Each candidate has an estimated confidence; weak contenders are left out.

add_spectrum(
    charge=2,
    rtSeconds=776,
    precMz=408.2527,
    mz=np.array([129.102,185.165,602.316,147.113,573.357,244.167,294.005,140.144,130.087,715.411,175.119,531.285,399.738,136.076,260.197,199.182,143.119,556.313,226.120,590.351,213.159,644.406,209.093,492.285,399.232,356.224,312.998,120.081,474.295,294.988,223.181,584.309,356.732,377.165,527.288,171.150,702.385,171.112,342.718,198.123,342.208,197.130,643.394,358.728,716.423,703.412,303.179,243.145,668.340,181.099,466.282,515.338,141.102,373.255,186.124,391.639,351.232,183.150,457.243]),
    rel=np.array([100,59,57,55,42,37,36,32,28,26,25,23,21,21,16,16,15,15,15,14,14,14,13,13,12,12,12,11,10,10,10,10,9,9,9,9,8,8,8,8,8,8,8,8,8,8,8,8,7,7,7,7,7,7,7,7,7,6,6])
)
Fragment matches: 129.102 y1-H2O, 130.087 y1-NH3, 147.113 y1, 226.120 b2-NH3, 243.145 b2, 260.197 y2, 342.208 b3, 342.718 y6-NH3^2, 351.232 y6^2, 399.738 parent-NH3^2, 457.243 b4, 474.295 y4, 556.313 b5, 573.357 y5
Proposed sequence: NKVDVIK, probability 0.99
PTMs: none; Chemical formula: C36H66N10O11; Calculated monoisotopic mass: 814.4913 Da; Mass error: -0.5 ppm; Bonds covered: 6 of 6; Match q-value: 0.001; Measured neutral mass: 814.491 Da; Order not shown by the fragments: none

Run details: Digest: trypsin. Setup: LTQ Orbitrap Elite, HCD.